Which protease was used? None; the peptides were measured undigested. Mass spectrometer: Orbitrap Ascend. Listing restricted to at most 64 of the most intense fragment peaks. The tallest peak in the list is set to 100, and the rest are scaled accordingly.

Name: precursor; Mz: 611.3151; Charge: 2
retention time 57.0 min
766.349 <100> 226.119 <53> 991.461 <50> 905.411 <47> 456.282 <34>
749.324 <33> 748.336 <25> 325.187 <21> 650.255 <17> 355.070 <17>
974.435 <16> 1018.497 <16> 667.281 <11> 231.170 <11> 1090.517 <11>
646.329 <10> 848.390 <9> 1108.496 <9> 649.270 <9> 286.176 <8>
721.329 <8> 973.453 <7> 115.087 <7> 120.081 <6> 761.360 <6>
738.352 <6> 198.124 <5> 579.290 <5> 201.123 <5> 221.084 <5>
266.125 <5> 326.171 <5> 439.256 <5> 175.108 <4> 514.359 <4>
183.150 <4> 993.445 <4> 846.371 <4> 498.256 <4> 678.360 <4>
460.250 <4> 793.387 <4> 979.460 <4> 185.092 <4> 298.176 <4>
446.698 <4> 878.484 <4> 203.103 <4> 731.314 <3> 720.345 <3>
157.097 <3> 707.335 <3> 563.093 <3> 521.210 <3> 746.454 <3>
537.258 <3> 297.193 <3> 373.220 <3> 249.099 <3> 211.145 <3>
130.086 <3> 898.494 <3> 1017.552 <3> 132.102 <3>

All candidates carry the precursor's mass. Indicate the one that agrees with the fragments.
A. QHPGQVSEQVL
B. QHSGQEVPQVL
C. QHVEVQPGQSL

QHSGQEVPQVL, listed as B. Count the b and y ions that match: 5 for A, 7 for B and 3 for C.

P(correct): 99%
Annotated peaks:
- y1, 132.102
- PQ-CO internal, 198.124
- PQ internal, 226.119
- y2, 231.170
- b2-NH3, 249.099
- b2, 266.125
- VPQ internal, 325.187
- EVP internal, 326.171
- y4-NH3, 439.256
- y4, 456.282
- b5-NH3, 521.210
- b10-NH3++, 537.258
- b6-H2O, 649.270
- b6-NH3, 650.255
- b6, 667.281
- a7, 738.352
- b7-H2O, 748.336
- b7-NH3, 749.324
- b7, 766.349
- b8-NH3, 846.371
- b9-H2O, 973.453
- b9-NH3, 974.435
- b9, 991.461